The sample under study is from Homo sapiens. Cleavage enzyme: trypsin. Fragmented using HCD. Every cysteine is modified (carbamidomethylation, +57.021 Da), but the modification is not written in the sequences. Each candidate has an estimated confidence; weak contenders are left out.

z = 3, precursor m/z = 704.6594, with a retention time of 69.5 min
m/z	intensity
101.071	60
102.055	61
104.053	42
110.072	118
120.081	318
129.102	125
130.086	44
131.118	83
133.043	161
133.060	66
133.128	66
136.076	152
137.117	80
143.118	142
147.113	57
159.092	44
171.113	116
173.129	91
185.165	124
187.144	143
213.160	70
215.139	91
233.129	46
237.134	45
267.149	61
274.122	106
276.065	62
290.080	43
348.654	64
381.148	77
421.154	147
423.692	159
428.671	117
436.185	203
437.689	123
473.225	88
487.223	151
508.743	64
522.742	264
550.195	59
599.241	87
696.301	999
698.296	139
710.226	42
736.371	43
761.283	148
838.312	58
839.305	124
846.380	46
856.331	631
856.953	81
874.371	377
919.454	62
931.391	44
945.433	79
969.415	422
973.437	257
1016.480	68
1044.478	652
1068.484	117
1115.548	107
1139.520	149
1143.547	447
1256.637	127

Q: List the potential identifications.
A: DCAERELVAVICPYCEK
Confidence in the match: 99%

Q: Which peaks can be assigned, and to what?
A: imm(E) 102.055, y1-H2O 129.102, y1-NH3 130.086, imm(C(cam)) 133.043, imm(Y) 136.076, VA-CO internal 143.118, y1 147.113, VA internal 171.113, LV-CO internal 185.165, LV internal 213.160, IC internal 274.122, b2 276.065, CE internal 290.080, y5++ 348.654, b6++ 381.148, CPY internal 421.154, y6++ 428.671, y3 436.185, b7++ 437.689, b8++ 487.223, b9++ 522.742, PYCE internal 550.195, y5 696.301, b6 761.283, y6-NH3 839.305, a7 846.380, y6 856.331, b7 874.371, y7 969.415, b8 973.437, a9 1016.480, b9 1044.478, y8 1068.484, a10 1115.548, y9 1139.520, b10 1143.547, b11 1256.637